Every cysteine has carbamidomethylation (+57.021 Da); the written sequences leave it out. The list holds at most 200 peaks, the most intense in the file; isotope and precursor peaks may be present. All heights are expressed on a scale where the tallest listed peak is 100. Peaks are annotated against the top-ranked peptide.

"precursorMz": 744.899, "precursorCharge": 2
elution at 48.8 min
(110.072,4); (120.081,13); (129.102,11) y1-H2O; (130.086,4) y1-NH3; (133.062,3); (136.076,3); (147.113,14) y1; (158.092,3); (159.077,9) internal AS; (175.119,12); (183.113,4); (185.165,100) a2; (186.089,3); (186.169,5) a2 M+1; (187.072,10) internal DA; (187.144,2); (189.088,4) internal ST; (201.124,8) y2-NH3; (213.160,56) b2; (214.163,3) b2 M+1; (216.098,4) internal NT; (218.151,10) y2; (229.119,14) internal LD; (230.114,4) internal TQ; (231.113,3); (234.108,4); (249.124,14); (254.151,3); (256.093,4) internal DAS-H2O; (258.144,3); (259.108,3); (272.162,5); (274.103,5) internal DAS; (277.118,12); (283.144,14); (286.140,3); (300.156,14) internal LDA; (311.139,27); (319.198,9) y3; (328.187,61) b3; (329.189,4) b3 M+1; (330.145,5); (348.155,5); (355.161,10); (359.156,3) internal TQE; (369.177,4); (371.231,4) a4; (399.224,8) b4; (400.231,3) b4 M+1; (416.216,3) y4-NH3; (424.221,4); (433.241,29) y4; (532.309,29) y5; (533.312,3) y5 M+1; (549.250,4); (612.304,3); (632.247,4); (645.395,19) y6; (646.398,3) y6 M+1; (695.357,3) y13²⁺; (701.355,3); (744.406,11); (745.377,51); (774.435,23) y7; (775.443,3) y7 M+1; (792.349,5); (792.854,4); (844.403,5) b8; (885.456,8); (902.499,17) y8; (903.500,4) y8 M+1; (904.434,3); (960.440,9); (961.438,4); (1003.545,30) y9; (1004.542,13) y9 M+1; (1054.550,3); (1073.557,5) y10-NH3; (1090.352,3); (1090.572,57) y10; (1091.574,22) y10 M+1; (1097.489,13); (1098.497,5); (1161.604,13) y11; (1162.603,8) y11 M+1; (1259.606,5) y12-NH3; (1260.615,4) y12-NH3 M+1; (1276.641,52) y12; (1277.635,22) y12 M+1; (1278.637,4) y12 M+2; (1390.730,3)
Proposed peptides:
1) VLDASTQEIVNTAK 0.99
Modifications: none | Elemental formula: C63H109N17O24 | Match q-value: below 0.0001 | Organism: Paracoccus denitrificans | Measured neutral mass: 1487.783 Da | Stretches of unproven order: none

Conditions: Material from Paracoccus denitrificans PD1222 was analysed. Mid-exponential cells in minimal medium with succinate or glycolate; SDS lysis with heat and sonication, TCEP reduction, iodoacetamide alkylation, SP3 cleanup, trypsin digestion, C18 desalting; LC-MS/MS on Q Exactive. Conditions of this sample: strain: PD1222; material: cells; time: mid-exponential phase; extract: SDS lysate, tryptic peptides (SP3). Protease: trypsin. Instrument = Q Exactive.